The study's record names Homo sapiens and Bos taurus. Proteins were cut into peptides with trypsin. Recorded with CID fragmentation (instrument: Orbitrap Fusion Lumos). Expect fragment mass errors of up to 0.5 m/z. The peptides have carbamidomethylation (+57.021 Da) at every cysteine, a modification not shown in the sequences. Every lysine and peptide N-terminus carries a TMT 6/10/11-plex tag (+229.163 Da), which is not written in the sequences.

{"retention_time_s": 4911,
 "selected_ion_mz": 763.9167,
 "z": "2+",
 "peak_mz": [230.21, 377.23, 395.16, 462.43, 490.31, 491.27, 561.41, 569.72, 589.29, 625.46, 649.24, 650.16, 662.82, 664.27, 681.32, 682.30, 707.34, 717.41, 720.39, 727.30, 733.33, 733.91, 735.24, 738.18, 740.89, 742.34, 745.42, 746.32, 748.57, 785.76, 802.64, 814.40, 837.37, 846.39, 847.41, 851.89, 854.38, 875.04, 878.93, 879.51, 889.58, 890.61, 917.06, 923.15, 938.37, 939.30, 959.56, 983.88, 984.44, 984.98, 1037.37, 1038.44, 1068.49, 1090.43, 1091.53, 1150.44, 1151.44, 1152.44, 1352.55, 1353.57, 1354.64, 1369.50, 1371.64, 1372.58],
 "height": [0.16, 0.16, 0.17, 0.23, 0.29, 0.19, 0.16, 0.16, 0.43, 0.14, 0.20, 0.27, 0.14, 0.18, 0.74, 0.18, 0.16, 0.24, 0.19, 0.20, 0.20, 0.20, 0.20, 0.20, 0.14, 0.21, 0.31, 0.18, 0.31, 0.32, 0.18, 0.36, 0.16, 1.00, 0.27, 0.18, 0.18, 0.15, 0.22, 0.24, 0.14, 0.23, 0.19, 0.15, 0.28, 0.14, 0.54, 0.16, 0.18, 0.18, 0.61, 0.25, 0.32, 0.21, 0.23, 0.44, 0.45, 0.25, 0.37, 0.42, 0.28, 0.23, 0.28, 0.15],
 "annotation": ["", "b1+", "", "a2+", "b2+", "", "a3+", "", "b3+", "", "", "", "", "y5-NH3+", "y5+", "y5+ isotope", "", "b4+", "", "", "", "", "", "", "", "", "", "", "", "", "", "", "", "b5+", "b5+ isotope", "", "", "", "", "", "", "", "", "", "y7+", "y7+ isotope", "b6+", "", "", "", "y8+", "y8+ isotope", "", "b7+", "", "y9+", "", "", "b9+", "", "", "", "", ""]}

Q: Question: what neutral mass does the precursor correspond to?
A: The neutral mass is 1525.819 Da, from (m/z − 1.00728) × 2.

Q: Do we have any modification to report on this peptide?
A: No modifications to list.

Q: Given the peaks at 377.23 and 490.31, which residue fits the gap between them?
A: gap=113.08; residue=leucine or isoleucine (L/I); residue mass=113.08

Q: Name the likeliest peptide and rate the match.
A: FLVQEIMFDR - firm